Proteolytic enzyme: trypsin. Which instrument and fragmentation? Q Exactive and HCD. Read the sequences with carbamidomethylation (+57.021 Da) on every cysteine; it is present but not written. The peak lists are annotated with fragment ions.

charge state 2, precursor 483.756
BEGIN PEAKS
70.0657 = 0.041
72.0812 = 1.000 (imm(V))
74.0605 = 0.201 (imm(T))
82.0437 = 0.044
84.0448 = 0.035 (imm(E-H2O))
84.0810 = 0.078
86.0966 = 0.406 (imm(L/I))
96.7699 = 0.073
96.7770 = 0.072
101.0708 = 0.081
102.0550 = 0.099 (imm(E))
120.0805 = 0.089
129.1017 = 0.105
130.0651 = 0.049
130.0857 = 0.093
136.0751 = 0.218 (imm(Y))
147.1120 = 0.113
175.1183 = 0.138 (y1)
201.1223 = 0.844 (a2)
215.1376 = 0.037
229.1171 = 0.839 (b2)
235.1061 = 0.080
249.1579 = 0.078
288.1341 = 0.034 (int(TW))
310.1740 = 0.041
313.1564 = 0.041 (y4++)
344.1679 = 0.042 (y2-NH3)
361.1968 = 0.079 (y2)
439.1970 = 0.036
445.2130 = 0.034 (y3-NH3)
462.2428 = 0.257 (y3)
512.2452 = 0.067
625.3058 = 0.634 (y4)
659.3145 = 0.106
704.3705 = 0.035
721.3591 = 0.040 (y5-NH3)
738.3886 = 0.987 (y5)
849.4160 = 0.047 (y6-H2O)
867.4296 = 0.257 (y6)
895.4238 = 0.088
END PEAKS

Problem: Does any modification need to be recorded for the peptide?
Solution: Nope.

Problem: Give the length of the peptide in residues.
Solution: 7 amino acid residues.

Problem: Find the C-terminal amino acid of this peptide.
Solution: That is arginine (R).

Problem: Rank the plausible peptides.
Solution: VEIYTWR (prob. 99%)

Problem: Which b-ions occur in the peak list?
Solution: b2.

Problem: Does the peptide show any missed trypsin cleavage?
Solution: No.

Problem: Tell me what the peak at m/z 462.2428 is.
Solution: mz=462.2428; ion=y3; description=the last 3 residues (TWR), charge 1+

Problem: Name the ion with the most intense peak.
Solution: Peak m/z 72.0812 -> imm(V): the immonium ion of valine.